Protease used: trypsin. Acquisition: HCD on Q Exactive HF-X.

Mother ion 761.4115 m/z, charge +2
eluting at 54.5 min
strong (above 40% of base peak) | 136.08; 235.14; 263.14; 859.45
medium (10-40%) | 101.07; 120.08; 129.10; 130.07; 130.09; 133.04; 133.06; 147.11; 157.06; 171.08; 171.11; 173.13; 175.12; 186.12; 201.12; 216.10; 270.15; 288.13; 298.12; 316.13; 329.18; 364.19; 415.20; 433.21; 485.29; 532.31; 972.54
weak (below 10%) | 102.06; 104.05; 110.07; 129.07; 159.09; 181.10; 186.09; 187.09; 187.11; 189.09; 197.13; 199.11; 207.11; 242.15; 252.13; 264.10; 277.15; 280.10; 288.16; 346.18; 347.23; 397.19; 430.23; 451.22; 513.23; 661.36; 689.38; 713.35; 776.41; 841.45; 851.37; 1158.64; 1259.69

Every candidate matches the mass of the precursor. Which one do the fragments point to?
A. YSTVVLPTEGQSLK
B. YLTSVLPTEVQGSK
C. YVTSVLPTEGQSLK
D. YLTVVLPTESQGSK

C, namely YVTSVLPTEGQSLK.

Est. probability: 0.99
Ions assigned: 101.07 -> Imm-Q; 102.06 -> Imm-E; 129.10 -> y1-H2O; 130.09 -> y1-NH3; 136.08 -> Imm-Y; 147.11 -> y1; 171.08 -> int. TS-H2O; 171.11 -> int. PT-CO; 173.13 -> int. VT-CO; 181.10 -> int. PT-H2O; 186.09 -> int. GQ; 187.11 -> int. SV; 189.09 -> int. TS; 199.11 -> int. PT; 201.12 -> int. VT; 216.10 -> int. QS; 235.14 -> a2; 263.14 -> b2; 270.15 -> int. VTS-H2O; 288.16 -> int. VTS; 329.18 -> int. QSL; 346.18 -> b3-H2O; 347.23 -> y3; 364.19 -> b3; 430.23 -> y8++; 433.21 -> b4-H2O; 451.22 -> b4; 513.23 -> int. PTEGQ; 532.31 -> y5; 661.36 -> y6; 841.45 -> y8-H2O; 859.45 -> y8; 972.54 -> y9; 1158.64 -> y11; 1259.69 -> y12